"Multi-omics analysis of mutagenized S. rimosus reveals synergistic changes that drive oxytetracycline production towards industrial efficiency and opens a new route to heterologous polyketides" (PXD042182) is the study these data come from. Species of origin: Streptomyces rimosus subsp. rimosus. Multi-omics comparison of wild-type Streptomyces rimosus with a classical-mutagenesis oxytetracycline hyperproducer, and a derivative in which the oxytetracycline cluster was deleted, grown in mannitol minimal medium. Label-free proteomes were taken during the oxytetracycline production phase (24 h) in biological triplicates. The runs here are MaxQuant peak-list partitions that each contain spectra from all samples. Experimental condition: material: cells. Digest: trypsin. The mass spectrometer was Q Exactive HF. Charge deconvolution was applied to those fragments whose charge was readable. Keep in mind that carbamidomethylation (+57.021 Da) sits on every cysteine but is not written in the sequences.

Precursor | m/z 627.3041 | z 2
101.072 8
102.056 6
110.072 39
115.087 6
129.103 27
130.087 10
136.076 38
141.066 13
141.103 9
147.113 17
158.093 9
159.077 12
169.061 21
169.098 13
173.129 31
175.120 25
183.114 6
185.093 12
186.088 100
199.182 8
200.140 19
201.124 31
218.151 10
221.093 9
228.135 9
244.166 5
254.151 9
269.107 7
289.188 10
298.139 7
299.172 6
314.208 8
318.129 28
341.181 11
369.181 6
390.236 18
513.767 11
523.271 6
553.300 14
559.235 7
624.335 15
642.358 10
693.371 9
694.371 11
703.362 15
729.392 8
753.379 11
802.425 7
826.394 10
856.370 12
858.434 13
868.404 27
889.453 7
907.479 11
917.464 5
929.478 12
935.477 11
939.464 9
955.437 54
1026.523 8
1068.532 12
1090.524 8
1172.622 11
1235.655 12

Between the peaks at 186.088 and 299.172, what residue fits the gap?
With a residue mass of 113.084, leucine or isoleucine (L/I) matches the gap of 113.084.

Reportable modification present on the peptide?
Modifications to report: none.

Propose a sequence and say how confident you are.
ANLSDEAYTAAK
Confidence in the match: confident

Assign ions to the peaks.
b2 (186.088) | y9 (955.437) | imm Y (136.076) | y2-NH3 (201.124) | y8 (868.404) | y1-H2O (129.103) | b2-NH3 (169.061) | y2-H2O (200.140) | y4 (390.236) | y1 (147.113) | y6 (624.335) | y5 (553.300) | y10 (1068.532) | y7 (753.379) | y3 (289.188) | y1-NH3 (130.087) | y2 (218.151) | internal NL (228.135) | a2 (158.093) | b3 (299.172) | imm E (102.056) | b4-NH3 (369.181)

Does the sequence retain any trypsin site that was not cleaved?
Zero.

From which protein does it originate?
Alkyl hydroperoxide reductase AhpD (ahpD2, A0ABY3Z023), residues 61 to 72.

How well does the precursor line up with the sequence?
Against the calculated m/z of 627.3040, the error is +0.1 ppm.